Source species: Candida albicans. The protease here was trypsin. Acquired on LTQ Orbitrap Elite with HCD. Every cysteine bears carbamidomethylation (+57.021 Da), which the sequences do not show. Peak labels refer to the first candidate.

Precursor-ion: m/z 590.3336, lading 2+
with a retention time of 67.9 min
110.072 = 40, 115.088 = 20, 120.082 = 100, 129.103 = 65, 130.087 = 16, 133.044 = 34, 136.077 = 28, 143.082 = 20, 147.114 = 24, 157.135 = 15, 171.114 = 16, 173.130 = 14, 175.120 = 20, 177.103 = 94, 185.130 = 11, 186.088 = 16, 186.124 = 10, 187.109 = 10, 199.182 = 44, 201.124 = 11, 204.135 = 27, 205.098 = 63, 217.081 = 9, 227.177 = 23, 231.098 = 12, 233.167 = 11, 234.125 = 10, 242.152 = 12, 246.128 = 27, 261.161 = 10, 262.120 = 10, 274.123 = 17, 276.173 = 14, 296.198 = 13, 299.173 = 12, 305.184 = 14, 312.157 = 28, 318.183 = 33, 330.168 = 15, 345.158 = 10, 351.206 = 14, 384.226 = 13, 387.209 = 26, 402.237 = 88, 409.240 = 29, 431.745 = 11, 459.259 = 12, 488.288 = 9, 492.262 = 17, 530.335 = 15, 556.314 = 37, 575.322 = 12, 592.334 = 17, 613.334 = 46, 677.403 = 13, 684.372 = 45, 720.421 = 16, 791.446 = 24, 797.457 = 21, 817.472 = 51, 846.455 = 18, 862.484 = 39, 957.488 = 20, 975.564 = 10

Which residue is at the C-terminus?
Lysine, written K.

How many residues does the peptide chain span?
The peptide is 11 residues long.

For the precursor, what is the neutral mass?
The m/z less the proton mass (1.00728), all multiplied by 2, is 1178.653 Da.

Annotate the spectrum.
147.114	y1 +K
204.135	y2 +G
305.184	y3 +T
402.237	y4 +P
530.335	y5 +K
677.403	y6 +F
791.446	y7 +N
862.484	y8 +A
431.745	y8(2+)
975.564	y9 +L
488.288	y9(2+)
205.098	b2 +GF
318.183	b3 +L
129.103	y1-18
130.087	y1-17
186.124	y2-18
187.109	y2-17
384.226	y4-18
177.103	a2
299.173	int(LAN)
120.082	immonium F

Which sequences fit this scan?
GFLANFKPTGK (confident)

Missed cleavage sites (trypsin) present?
There are none.

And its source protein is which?
Reticulon-like protein (CAALFM_C404800WA, A0A1D8PM53), residues 116 to 126.

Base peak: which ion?
At m/z 120.082: immonium F, corresponding to the immonium ion of phenylalanine.